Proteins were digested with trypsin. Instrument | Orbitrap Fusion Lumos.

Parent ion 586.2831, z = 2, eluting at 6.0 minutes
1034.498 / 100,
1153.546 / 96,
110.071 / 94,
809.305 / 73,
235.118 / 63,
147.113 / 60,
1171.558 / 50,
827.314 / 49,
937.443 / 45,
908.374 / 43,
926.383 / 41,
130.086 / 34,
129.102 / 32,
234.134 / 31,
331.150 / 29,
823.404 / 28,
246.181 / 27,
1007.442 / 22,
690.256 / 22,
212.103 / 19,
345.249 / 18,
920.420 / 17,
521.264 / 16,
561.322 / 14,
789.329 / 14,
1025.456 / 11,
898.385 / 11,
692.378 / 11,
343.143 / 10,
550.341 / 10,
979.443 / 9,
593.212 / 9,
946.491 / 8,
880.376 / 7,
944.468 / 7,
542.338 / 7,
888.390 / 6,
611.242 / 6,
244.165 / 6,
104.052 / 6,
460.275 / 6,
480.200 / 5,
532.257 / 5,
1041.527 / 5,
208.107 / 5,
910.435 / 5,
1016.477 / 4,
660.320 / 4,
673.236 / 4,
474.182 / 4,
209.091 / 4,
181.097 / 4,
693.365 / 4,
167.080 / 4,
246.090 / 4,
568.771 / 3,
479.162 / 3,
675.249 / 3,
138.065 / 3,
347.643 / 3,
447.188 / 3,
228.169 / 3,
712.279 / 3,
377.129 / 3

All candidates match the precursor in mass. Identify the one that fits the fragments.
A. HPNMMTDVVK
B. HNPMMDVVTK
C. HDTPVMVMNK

HPNMMTDVVK, labeled A. Matched b and y ion counts: 14 for A, 8 for B and 3 for C.

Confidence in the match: 99%
Peaks accounted for:
M immonium	104.052
H immonium	110.071
y1-H2O	129.102
y1-NH3	130.086
y1	147.113
internal-PN	212.103
y2-H2O	228.169
b2	235.118
internal-NM	246.090
y2	246.181
b3-H2O	331.150
internal-PNM	343.143
y3	345.249
b6-H2O++	347.643
internal-NMM	377.129
internal-MTDV	447.188
y4	460.275
internal-PNMM	474.182
internal-MMTD	479.162
b4	480.200
y5	561.322
b5	611.242
internal-PNMMTD	690.256
b7-H2O	809.305
y7	823.404
b7	827.314
a8	898.385
b8-H2O	908.374
y8-NH3	920.420
b8	926.383
y8	937.443
b9-H2O	1007.442
b9	1025.456
y9	1034.498
p	1171.558